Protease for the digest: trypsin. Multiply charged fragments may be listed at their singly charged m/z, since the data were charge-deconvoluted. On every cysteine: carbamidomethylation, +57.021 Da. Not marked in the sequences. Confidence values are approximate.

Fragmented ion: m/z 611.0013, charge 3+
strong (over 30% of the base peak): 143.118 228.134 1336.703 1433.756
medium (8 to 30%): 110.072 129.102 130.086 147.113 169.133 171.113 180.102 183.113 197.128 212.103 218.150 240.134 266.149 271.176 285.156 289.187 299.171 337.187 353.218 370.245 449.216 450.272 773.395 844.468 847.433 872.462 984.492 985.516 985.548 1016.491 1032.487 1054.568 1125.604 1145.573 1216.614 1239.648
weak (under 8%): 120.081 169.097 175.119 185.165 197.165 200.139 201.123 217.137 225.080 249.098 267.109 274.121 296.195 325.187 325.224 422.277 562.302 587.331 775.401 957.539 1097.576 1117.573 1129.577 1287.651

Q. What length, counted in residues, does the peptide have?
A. The peptide has 19 residues.

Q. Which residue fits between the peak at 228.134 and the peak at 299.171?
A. The gap equals 71.037 and corresponds to alanine (A), which has a residue mass of 71.037.

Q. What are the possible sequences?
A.
* GIGAVPPAAIHEGVICAAK (prob. 0.99)

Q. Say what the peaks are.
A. 147.113 y1, 218.150 y2, 289.187 y3, 449.216 y4, 562.302 y5, 847.433 y8, 984.492 y9, 1097.576 y10, 1239.648 y12, 1336.703 y13, 1433.756 y14, 171.113 b2, 228.134 b3, 299.171 b4, 129.102 y1-H2O, 130.086 y1-NH3, 201.123 y2-NH3, 271.176 y3-H2O, 143.118 a2, 200.139 a3, 169.097 internal-PA, 169.133 internal-VP-CO, 197.128 internal-VP, 240.134 internal-PAA, 249.098 internal-HE-H2O, 266.149 internal-PPA, 267.109 internal-HE, 274.121 internal-IC, 325.187 internal-GAVP, 337.187 internal-PPAA, 353.218 internal-PAAI, 450.272 internal-PPAAI, 587.331 internal-PPAAIH, 110.072 immonium H